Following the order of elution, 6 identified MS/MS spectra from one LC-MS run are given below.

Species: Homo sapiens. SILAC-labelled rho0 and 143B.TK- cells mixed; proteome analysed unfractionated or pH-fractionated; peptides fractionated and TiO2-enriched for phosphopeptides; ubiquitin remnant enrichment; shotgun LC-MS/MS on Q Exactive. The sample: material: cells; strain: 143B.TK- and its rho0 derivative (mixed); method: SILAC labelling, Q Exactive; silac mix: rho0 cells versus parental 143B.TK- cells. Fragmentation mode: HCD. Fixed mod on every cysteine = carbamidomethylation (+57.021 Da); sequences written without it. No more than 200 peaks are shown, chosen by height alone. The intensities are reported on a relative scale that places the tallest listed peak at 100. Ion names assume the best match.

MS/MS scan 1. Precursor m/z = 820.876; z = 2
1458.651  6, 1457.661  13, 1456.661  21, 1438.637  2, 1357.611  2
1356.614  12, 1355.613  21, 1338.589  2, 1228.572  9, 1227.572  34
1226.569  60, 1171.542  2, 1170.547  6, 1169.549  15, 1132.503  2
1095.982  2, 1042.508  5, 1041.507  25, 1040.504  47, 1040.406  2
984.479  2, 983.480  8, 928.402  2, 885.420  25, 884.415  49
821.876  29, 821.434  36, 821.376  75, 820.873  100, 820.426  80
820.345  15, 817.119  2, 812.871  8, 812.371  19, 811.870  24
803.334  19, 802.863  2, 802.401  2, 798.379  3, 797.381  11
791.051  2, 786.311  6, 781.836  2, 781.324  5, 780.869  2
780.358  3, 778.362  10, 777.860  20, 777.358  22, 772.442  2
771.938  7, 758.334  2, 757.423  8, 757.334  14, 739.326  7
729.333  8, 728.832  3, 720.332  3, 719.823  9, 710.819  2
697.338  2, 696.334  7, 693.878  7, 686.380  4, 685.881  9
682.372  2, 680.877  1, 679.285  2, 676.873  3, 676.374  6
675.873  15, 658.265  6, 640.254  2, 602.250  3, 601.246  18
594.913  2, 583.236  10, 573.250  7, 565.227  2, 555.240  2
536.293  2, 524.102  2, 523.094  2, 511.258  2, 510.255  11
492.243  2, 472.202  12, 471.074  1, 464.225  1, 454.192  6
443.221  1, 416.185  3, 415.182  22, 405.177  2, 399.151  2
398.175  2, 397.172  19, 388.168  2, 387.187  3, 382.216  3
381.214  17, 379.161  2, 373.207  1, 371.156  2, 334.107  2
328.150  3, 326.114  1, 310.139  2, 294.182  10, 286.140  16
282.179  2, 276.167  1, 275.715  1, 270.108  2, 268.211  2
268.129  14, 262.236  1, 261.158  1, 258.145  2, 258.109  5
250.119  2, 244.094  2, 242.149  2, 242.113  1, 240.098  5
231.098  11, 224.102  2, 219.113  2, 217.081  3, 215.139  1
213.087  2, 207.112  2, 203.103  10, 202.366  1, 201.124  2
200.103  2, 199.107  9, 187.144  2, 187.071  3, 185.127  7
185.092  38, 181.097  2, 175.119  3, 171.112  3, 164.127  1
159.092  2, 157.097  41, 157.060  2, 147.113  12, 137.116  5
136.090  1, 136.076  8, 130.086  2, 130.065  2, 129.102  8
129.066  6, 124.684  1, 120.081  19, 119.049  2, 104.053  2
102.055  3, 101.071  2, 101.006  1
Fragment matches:
y_1 +K	147.11
y_2 +F	294.18
y_3 +S	381.21
y_4 +E	510.26
y_5 +W	696.33
y_6 +T	797.38
y_7 +S	884.42
y_8 +V	983.48
y_8++	492.24
y_9 +G	1040.50
y_10 +E	1169.55
y_11 +G	1226.57
y_12 +E	1355.61
y_13 +T	1456.66
y_13++	728.83
y_14++ +P	777.36
b_2 +SP	185.09
b_3 +T	286.14
b_4 +E	415.18
b_5 +G	472.20
b_6 +E	601.25
b_7 +G	658.27
b_8 +V	757.33
y_1-H2O	129.10
y_1-NH3	130.09
y_6-NH3	780.36
y_12-NH3	1338.59
y_13-H2O	1438.64
y_13-H2O++	719.82
b_3-H2O	268.13
b_4-H2O	397.17
b_5-H2O	454.19
b_6-H2O	583.24
b_7-H2O	640.25
b_8-H2O	739.33
a_2	157.10
a_3	258.15
a_4	387.19
a_6	573.25
precursor-H2O++	811.87
precursor++	820.87
internal-PT-CO	171.11
internal-PT-H2O	181.10
internal-EG	187.07
internal-PT	199.11
internal-TE-CO	203.10
internal-TE-H2O	213.09
internal-ES	217.08
internal-TE	231.10
internal-GEG	244.09
internal-PTE-H2O	310.14
internal-PTE	328.15
immonium E	102.06
immonium F	120.08
immonium W	159.09
y_3 M+1	382.22
b_4-H2O M+1	398.18
b_4 M+1	416.19
y_4 M+1	511.26
b_6 M+1	602.25
y_5 M+1	697.34
b_8 M+1	758.33
y_14++ M+1	777.86
y_14++ M+2	778.36
y_6 M+1	798.38
precursor-H2O++ M+1	812.37
precursor-H2O++ M+2	812.87
precursor++ M+1	821.38
precursor++ M+2	821.88
y_7 M+1	885.42
y_8 M+1	984.48
y_9 M+1	1041.51
y_9 M+2	1042.51
y_10 M+1	1170.55
y_10 M+2	1171.54
y_11 M+1	1227.57
y_11 M+2	1228.57
y_12 M+1	1356.61
y_12 M+2	1357.61
y_13 M+1	1457.66
Best hit: SPTEGEGVSTWESFK, 0.99

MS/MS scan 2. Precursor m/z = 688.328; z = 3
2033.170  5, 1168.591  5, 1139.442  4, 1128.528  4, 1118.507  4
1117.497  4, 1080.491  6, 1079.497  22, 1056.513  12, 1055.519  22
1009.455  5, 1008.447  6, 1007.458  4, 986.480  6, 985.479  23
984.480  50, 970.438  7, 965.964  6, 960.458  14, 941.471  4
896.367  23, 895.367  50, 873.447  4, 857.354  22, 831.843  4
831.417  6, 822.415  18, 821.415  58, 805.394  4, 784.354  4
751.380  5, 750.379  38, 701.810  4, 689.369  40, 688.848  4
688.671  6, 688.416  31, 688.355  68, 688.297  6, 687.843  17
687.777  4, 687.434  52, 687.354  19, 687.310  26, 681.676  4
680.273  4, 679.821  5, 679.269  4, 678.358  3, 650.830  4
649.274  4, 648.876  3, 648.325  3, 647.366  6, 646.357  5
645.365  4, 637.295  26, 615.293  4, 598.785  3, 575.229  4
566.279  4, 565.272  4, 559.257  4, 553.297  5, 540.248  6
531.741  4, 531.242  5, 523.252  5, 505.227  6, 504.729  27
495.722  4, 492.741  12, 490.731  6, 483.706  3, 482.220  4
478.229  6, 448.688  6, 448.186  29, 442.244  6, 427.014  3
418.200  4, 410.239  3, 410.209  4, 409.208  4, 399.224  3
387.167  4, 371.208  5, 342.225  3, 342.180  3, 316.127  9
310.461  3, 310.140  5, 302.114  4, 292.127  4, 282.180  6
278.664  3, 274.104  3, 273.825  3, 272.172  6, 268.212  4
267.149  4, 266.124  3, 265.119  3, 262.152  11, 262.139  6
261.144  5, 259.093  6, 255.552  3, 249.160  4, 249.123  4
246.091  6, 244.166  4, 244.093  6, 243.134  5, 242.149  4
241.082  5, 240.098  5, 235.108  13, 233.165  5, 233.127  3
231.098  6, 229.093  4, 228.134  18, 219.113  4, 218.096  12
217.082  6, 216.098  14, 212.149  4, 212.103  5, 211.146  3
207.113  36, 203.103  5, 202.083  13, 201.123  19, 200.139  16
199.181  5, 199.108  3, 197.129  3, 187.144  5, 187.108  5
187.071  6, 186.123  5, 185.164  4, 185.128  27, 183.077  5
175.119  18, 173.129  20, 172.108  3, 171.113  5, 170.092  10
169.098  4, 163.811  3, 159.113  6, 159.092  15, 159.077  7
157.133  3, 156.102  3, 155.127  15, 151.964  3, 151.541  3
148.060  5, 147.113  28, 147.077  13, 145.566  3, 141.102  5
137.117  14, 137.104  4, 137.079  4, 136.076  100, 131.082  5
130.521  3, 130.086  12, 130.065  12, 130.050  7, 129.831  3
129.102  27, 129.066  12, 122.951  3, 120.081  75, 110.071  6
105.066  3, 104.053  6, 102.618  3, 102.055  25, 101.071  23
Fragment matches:
y_1 +K	147.11
y_2 +D	262.14
y_3 +F	409.21
y_4 +N	523.25
y_5 +N	637.30
y_6 +L	750.38
y_7 +A	821.42
y_8 +Y	984.48
y_8++	492.74
y_9 +A	1055.52
y_10 +L	1168.59
b_2 +SQ	216.10
b_10	895.37
b_10++	448.19
b_11 +L	1008.45
b_11++	504.73
b_12 +A	1079.50
b_12++	540.25
y_1-H2O	129.10
y_1-NH3	130.09
b_11-H2O++	495.72
b_12-H2O++	531.24
internal-LA-CO	157.13
internal-GE-CO	159.08
internal-LA	185.13
internal-GE	187.07
internal-LN-CO	200.14
internal-AY-CO	207.11
internal-LN	228.13
internal-NN	229.09
internal-AY	235.11
internal-EL	243.13
internal-GGE	244.09
internal-QH	266.12
internal-LNN	342.18
immonium Q	101.07
immonium E	102.06
immonium H	110.07
immonium F	120.08
immonium Y	136.08
immonium Y M+1	137.08
b_10++ M+1	448.69
b_11++ M+1	505.23
b_12-H2O++ M+1	531.74
y_6 M+1	751.38
y_7 M+1	822.42
b_10 M+1	896.37
y_8 M+1	985.48
y_8 M+2	986.48
b_11 M+1	1009.46
y_9 M+1	1056.51
b_12 M+1	1080.49
Best hit: SQHQGGGGGELAYALNNFDK, 0.90

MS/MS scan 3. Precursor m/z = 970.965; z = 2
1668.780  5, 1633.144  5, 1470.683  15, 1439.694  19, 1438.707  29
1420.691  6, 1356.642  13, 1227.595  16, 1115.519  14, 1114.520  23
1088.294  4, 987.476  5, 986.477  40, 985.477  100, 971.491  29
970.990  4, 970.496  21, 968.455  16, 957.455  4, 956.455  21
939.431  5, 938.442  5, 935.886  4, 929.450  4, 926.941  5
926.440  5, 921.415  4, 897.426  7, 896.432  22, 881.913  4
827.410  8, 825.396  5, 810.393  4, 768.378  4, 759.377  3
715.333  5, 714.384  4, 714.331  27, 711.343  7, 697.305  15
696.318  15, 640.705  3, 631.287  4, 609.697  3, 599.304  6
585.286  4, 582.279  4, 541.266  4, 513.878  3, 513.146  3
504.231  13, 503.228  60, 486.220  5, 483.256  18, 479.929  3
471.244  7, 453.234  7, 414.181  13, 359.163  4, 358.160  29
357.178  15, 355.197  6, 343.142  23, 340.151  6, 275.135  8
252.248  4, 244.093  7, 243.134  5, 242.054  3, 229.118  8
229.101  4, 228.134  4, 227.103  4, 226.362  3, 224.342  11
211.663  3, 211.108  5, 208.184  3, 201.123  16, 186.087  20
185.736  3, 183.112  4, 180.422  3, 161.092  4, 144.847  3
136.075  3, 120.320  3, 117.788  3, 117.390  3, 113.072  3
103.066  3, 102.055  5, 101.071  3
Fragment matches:
y_2 +AA	161.09
y_3 +N	275.14
y_5 +PM	503.23
y_6 +Q	631.29
y_7 +K	759.38
y_9 +PE	985.48
y_10 +E	1114.52
y_11 +L	1227.60
y_12 +E	1356.64
y_13 +N	1470.68
b_2 +EV	229.12
b_3 +E	358.16
b_4 +L	471.24
b_5 +N	585.29
b_6 +E	714.33
b_7 +L	827.41
b_8 +E	956.46
b_12	1438.71
b_13++ +P	768.38
b_16++ +MNA	926.44
y_9-NH3	968.46
b_2-H2O	211.11
b_3-H2O	340.15
b_4-H2O	453.23
b_6-H2O	696.32
b_6-NH3	697.31
b_7-NH3	810.39
b_8-H2O	938.44
b_8-NH3	939.43
b_12-H2O	1420.69
b_12-NH3++	711.34
b_14-NH3++	825.40
b_15-H2O++	881.91
a_1	102.06
a_2	201.12
internal-NA	186.09
internal-EP	227.10
internal-LN	228.13
internal-PM	229.10
internal-EL	243.13
internal-NE	244.09
internal-PMN	343.14
internal-PEK	355.20
internal-ELN	357.18
internal-PMNA	414.18
internal-PEKQ	483.26
internal-ELNE	486.22
immonium Q	101.07
b_3 M+1	359.16
y_5 M+1	504.23
b_6 M+1	715.33
b_16++ M+1	926.94
b_8 M+1	957.46
y_9 M+1	986.48
y_9 M+2	987.48
y_10 M+1	1115.52
Best hit: EVELNELEPEKQPMNAA, 0.99

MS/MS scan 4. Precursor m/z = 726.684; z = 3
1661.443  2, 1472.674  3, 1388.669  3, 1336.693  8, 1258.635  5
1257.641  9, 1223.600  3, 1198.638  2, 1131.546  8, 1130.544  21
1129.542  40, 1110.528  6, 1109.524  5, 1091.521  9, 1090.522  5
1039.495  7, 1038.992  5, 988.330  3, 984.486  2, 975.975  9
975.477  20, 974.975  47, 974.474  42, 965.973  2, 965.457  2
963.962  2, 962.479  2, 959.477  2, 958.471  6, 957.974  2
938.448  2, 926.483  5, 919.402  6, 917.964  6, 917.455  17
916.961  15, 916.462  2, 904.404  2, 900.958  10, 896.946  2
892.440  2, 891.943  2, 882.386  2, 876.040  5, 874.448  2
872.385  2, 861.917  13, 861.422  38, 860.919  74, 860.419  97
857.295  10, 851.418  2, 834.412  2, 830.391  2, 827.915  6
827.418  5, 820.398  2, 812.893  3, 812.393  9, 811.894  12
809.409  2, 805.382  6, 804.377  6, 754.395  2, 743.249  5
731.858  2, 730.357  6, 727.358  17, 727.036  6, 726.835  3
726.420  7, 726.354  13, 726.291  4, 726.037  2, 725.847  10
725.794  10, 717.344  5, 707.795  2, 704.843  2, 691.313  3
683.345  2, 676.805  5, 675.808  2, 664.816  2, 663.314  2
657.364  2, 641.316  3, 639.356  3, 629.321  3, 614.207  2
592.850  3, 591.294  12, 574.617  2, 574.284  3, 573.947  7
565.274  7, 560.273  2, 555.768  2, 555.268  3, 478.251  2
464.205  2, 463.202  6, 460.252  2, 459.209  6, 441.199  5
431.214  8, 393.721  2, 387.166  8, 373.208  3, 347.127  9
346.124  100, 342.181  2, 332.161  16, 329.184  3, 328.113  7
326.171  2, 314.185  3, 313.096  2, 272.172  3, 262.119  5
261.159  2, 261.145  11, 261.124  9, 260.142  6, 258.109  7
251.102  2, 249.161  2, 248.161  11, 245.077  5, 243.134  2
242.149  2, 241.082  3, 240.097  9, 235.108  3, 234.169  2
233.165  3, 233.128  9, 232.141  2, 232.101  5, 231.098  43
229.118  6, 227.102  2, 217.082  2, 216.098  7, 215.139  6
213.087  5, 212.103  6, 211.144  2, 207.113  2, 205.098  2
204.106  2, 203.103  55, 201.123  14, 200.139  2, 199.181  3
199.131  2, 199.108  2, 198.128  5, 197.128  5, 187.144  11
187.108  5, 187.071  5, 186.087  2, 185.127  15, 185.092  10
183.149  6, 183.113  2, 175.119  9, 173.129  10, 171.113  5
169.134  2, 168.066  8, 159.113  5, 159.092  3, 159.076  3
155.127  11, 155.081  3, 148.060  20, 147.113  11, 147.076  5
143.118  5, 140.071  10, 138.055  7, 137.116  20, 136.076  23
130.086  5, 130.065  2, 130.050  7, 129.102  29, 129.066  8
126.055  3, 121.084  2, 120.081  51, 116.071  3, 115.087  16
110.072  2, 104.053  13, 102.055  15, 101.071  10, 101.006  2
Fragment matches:
y_1 +K	147.11
y_2 +T	248.16
y_4 +TE	478.25
y_5 +Y	641.32
y_6 +Y	804.38
y_7 +D	919.40
y_9 +PI	1129.54
y_9++	565.27
y_10 +K	1257.64
y_10++	629.32
y_11 +M	1388.67
y_12++ +A	730.36
y_13++ +Y	811.89
y_14++ +P	860.42
y_15++ +L	916.96
y_16++ +D	974.47
y_17++ +E	1038.99
b_2 +TE	231.10
b_3 +D	346.12
b_4 +L	459.21
y_1-H2O	129.10
y_1-NH3	130.09
y_2-NH3++	116.07
y_14-H2O++	851.42
b_2-H2O	213.09
b_3-H2O	328.11
b_4-H2O	441.20
a_2	203.10
a_4	431.21
internal-LP-CO	183.15
internal-DL-CO	201.12
internal-YA-CO	207.11
internal-LP	211.14
internal-ED-CO	217.08
internal-DL	229.12
internal-PY-CO	233.13
internal-YA	235.11
internal-ED	245.08
internal-MK	260.14
internal-PY	261.12
internal-DLP	326.17
internal-PYA	332.16
internal-PYAM	463.20
internal-PYAMK	591.29
immonium E	102.06
immonium M	104.05
immonium Y	136.08
a_2 M+1	204.11
b_2 M+1	232.10
y_2 M+1	249.16
b_3 M+1	347.13
internal-PYAM M+1	464.21
y_6 M+1	805.38
y_13++ M+1	812.39
y_13++ M+2	812.89
y_14++ M+1	860.92
y_14++ M+2	861.42
y_14++ M+3	861.92
y_15++ M+1	917.46
y_15++ M+2	917.96
y_16++ M+1	974.98
y_16++ M+2	975.48
y_16++ M+3	975.98
y_17++ M+1	1039.50
y_9 M+1	1130.54
y_9 M+2	1131.55
y_10 M+1	1258.64
Best hit: TEDLPYAMKPIDYYTETK, 0.99

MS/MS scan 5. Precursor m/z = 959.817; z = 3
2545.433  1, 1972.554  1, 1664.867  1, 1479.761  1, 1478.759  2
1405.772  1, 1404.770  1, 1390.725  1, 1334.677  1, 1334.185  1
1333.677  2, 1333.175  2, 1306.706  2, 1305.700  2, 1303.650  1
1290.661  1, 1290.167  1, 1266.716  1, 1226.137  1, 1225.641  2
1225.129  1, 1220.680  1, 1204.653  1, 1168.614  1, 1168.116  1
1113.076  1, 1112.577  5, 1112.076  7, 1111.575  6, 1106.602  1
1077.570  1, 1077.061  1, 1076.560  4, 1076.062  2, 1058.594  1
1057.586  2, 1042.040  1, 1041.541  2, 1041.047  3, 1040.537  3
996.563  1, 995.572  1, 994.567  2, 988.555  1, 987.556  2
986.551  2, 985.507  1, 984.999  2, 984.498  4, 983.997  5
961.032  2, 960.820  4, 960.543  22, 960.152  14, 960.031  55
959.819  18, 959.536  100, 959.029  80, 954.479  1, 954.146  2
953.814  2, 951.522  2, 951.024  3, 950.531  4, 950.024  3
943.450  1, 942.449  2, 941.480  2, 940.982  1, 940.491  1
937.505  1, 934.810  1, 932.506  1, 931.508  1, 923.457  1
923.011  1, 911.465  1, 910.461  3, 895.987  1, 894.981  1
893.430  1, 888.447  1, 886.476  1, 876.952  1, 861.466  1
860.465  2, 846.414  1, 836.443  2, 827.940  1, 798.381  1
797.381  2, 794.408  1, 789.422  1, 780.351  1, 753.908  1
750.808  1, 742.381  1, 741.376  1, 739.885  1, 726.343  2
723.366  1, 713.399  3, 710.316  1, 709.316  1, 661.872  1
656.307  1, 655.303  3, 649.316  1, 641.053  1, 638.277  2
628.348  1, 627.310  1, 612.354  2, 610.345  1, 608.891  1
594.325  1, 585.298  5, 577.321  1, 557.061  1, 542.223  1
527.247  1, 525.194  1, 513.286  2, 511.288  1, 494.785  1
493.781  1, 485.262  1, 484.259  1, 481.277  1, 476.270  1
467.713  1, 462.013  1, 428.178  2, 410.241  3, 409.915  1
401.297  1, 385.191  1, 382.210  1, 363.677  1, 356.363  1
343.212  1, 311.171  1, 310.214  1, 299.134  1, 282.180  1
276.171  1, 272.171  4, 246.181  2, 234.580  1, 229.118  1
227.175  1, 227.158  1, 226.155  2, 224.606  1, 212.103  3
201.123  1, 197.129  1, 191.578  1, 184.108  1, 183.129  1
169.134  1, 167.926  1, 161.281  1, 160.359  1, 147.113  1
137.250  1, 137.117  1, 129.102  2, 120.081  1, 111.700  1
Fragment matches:
y_2 +PR	272.17
y_5 +PSE	585.30
y_6 +K	713.40
y_7 +F	860.47
y_9 +FV	1106.60
y_10++ +L	610.35
y_13 +GSD	1478.76
y_13++	739.89
y_14++ +V	789.42
y_15 +S	1664.87
y_17++ +QS	940.49
y_18++ +S	984.00
y_19++ +I	1040.54
y_20++ +A	1076.06
y_21++ +A	1111.58
y_22++ +I	1168.12
y_23++ +N	1225.13
y_25++ +SE	1333.18
b_2 +PN	212.10
b_3 +S	299.13
b_4 +E	428.18
b_5 +N	542.22
b_6 +I	655.30
b_7 +A	726.34
b_8 +A	797.38
b_9 +I	910.46
b_5-NH3	525.19
b_6-NH3	638.28
b_7-NH3	709.32
b_8-NH3	780.35
b_9-NH3	893.43
a_2	184.11
a_6	627.31
precursor-NH3+++	953.81
internal-IS	201.12
internal-KP	226.16
internal-DL	229.12
internal-FK	276.17
immonium F	120.08
internal-KP M+1	227.16
b_6 M+1	656.31
b_7-NH3 M+1	710.32
b_8 M+1	798.38
y_7 M+1	861.47
b_9 M+1	911.47
precursor-NH3+++ M+1	954.15
precursor-NH3+++ M+2	954.48
y_18++ M+1	984.50
y_18++ M+2	985.00
y_18++ M+3	985.51
y_19++ M+1	1041.05
y_19++ M+2	1041.54
y_19++ M+3	1042.04
y_20++ M+1	1076.56
y_20++ M+2	1077.06
y_20++ M+3	1077.57
y_21++ M+1	1112.08
y_21++ M+2	1112.58
y_21++ M+3	1113.08
y_22++ M+1	1168.61
y_23++ M+1	1225.64
y_23++ M+2	1226.14
y_25++ M+1	1333.68
y_25++ M+2	1334.19
y_25++ M+3	1334.68
y_13 M+1	1479.76
Best hit: PNSENIAAISQSSVGSDLFVFKPSEPR via the M+1 peak, 0.90

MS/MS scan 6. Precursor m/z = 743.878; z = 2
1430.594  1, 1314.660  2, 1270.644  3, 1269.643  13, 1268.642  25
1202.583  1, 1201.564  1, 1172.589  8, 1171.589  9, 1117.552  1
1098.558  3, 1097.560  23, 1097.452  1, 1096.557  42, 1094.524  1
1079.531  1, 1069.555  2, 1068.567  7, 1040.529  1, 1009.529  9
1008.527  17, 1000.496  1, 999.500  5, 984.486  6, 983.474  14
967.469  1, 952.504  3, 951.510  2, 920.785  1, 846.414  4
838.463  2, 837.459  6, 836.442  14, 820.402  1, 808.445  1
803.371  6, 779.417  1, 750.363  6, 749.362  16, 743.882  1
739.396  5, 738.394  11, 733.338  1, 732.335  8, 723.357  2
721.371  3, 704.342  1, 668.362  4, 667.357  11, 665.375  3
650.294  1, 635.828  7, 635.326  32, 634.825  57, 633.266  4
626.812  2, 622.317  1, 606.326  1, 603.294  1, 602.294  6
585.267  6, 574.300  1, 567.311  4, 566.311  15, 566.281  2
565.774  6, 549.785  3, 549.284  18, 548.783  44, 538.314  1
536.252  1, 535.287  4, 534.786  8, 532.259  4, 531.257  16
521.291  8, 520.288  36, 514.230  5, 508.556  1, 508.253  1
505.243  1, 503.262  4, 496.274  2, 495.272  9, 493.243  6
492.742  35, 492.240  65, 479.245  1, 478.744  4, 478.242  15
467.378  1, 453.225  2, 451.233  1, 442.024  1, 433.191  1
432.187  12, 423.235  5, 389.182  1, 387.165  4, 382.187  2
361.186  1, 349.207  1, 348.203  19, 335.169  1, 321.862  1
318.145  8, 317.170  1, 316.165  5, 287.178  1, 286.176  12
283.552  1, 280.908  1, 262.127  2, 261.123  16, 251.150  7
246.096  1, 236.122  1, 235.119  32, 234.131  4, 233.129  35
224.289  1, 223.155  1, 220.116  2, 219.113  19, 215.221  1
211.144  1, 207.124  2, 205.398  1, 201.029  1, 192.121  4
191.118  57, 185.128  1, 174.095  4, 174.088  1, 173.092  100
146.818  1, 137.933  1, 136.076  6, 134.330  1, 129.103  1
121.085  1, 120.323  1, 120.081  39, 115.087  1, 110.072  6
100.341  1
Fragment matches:
y_2 +PG	173.09
y_3 +L	286.18
y_4 +H	423.24
y_5 +P	520.29
y_6 +F	667.36
y_7 +A	738.39
y_8 +V	837.46
y_9 +N	951.51
y_10 +G	1008.53
y_11 +Y	1171.59
y_12 +P	1268.64
y_12++	634.83
b_2 +AF	219.11
b_3 +P	316.17
b_5 +YG	536.25
b_6 +N	650.29
b_7 +V	749.36
b_8 +A	820.40
b_9 +F	967.47
b_12 +PHL	1314.66
b_6-NH3	633.27
b_7-NH3	732.34
b_8-NH3	803.37
a_2	191.12
a_5	508.25
a_7	721.37
precursor++	743.88
internal-PH-CO	207.12
internal-LP	211.14
internal-HL-CO	223.16
internal-PY-CO	233.13
internal-PH	235.12
internal-HL	251.15
internal-PY	261.12
internal-PYG	318.15
internal-PHL	348.20
internal-FPH	382.19
internal-PYGN	432.19
internal-AFPH	453.23
internal-FPHL	495.27
internal-PYGNV	531.26
internal-PYGNVA	602.29
immonium H	110.07
immonium F	120.08
immonium Y	136.08
immonium F M+1	121.09
y_2 M+1	174.10
a_2 M+1	192.12
b_2 M+1	220.12
internal-PY-CO M+1	234.13
internal-PH M+1	236.12
internal-PY M+1	262.13
y_3 M+1	287.18
b_3 M+1	317.17
internal-PHL M+1	349.21
internal-PYGN M+1	433.19
internal-FPHL M+1	496.27
y_5 M+1	521.29
internal-PYGNV M+1	532.26
internal-PYGNVA M+1	603.29
y_12++ M+1	635.33
y_12++ M+2	635.83
y_6 M+1	668.36
b_7-NH3 M+1	733.34
y_7 M+1	739.40
b_7 M+1	750.36
y_8 M+1	838.46
y_10 M+1	1009.53
y_11 M+1	1172.59
y_12 M+1	1269.64
y_12 M+2	1270.64
Best hit: AFPYGNVAFPHLPG, 0.99